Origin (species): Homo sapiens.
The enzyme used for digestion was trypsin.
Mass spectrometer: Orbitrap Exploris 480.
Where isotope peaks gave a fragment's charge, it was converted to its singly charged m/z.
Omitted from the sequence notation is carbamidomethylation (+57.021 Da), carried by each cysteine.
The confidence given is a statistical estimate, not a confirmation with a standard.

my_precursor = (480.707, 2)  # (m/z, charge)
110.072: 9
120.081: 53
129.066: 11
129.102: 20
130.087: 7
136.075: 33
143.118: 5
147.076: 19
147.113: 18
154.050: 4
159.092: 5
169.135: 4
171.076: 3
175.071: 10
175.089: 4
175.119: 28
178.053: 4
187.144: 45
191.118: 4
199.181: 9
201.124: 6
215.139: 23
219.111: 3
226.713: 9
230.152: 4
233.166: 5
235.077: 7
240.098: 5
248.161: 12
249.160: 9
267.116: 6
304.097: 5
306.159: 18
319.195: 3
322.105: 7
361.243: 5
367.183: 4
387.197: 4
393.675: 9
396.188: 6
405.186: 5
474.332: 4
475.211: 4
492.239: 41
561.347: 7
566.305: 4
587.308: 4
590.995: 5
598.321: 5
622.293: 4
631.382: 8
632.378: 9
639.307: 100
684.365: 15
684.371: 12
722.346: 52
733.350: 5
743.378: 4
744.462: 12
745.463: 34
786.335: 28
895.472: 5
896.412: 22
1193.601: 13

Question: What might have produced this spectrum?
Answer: SSM[Oxidation]FWMR
Est. probability: 99%

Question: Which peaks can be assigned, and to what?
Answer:
y1 175.12
y2 306.16
y3 492.24
y4 639.31
y5 786.34
y5^2+ 393.68
b2 175.07
b3 322.11
y3-NH3 475.21
y5-CH4SO 722.35
b3-H2O 304.10
a2 147.08
imm F 120.08
imm W 159.09

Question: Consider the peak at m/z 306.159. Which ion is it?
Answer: m/z 306.159 is identified as y2, representing the last 2 residues (MR), charge 1+.

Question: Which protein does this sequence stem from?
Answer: Protein arginine N-methyltransferase 5 (PRMT5, O14744), residues 148 to 154.

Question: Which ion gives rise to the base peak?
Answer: That peak, m/z 639.307, is y4: the last 4 residues (FWMR), charge 1+.